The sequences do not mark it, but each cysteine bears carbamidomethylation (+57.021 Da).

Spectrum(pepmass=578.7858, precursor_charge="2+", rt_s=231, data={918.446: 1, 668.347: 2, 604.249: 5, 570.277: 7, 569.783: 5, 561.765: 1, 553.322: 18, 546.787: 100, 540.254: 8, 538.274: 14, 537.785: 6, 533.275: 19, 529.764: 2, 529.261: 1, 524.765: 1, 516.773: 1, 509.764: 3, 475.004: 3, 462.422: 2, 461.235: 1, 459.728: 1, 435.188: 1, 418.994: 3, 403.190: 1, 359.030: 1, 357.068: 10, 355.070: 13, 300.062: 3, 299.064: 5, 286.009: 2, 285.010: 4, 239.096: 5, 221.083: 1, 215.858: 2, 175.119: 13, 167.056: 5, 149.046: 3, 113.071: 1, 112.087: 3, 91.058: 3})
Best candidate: M[+15.9949]ANRDHQIR
Match confidence: 0.99
Could also be: none in contention
Explained intensity: 58%
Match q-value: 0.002
From protein: Ribonuclease J (rnj, Q0RDU7)
Order not shown by the fragments: M1-R4, H6-Q7
Fragment assignments: 112.087: imm R-NH3, 175.119: y1, 435.188: b7++, 461.235: y7-NH3++, 540.254: b5-CH4SO, 546.787: parent-CH4SO++, 553.322: y4, 569.783: parent-H2O++, 570.277: parent-NH3++, 604.249: b5, 668.347: y5

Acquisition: Derived from Frankia alni ACN14a. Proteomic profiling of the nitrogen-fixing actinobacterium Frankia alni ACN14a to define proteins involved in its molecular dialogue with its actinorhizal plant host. Experimental condition: strain: ACN14a. The digest was prepared with trypsin. Source instrument: Q Exactive.